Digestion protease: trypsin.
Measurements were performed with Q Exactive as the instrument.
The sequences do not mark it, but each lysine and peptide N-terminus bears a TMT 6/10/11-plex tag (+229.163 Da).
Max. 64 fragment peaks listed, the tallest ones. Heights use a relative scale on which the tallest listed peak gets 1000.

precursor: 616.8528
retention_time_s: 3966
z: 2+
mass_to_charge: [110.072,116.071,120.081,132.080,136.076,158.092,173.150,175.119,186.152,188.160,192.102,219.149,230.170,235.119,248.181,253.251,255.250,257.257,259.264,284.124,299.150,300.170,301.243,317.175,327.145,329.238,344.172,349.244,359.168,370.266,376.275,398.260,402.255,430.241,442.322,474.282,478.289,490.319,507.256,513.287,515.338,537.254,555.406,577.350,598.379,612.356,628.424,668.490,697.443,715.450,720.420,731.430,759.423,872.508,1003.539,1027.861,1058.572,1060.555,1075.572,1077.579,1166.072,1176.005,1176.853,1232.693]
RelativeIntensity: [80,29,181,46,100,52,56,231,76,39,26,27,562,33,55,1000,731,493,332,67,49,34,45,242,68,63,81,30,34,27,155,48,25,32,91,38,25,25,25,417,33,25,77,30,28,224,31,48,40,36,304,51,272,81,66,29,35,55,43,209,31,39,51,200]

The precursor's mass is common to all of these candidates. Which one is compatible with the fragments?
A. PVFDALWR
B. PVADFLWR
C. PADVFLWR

Answer: C

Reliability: 99%
Fragment matches:
- y1 +R, 175.119
- y3 +LW, 474.282
- y5 +VF, 720.420
- b2 +PA, 398.260
- b3 +D, 513.287
- b4 +V, 612.356
- b5 +F, 759.423
- b6 +L, 872.508
- y1-17, 158.092
- y2-17, 344.172
- a2, 370.266
- a5, 731.430
- precursor, 1232.693
- imm(F), 120.081
- intact tag, 230.170